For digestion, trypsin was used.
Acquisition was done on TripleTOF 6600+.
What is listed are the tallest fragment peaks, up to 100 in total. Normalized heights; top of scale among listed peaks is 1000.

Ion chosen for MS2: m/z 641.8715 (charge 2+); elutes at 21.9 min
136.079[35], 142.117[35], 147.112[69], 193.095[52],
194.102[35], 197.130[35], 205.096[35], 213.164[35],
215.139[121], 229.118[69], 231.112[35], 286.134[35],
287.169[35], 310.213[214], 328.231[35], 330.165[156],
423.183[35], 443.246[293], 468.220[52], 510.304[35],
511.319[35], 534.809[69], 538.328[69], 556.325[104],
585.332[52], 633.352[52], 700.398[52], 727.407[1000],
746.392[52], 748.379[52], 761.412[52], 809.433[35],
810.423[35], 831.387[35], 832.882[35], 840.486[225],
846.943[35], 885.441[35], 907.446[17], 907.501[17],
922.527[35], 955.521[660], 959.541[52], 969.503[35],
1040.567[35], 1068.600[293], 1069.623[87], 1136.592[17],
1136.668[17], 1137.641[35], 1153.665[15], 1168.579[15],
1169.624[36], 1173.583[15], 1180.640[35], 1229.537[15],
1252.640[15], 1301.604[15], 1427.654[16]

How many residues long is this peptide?
Length: 11 residues.

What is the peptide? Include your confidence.
LTIDLPNQQIK 99%

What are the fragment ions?
m/z 147.112: y1
m/z 197.130: b2-H2O
m/z 215.139: b2
m/z 229.118: internal-ID
m/z 310.213: b3-H2O
m/z 330.165: internal-TID
m/z 443.246: b4
m/z 468.220: internal-PNQQ
m/z 534.809: y9²⁺
m/z 538.328: b5-H2O
m/z 556.325: b5
m/z 585.332: y10²⁺
m/z 633.352: precursor-NH3²⁺
m/z 727.407: y6
m/z 840.486: y7
m/z 955.521: y8
m/z 1068.600: y9

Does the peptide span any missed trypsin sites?
It has none.

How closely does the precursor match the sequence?
The error is -0.6 ppm, given a calculated m/z of 641.8719.

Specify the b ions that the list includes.
b2, b4 and b5.